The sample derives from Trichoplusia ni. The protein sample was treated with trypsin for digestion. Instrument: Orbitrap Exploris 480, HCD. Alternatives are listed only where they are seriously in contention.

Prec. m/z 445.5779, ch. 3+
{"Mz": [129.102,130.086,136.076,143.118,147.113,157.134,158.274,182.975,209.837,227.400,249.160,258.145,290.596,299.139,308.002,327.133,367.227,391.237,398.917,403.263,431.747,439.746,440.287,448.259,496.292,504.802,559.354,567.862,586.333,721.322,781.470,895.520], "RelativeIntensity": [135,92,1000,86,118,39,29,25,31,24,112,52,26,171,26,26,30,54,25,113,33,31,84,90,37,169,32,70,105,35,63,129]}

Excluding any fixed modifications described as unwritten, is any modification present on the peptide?
No reportable modification.

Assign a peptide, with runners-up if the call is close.
YYINHRVIEK
Estimated probability: 0.99

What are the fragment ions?
136.076 [imm(Y)]; 299.139 [a2]; 504.802 [y8^2]; 129.102 [y1-18]; 895.520 [y7]; 147.113 [y1]; 586.333 [y9^2]; 130.086 [y1-17]; 448.259 [y7^2]; 781.470 [y6]; 391.237 [y6^2]; 258.145 [y2-18]; 496.292 [y8-17^2]; 439.746 [y7-17^2]; 327.133 [b2]

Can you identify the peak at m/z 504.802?
Assignment for m/z 504.802: y8^2, i.e. the last 8 residues (INHRVIEK), charge 2+.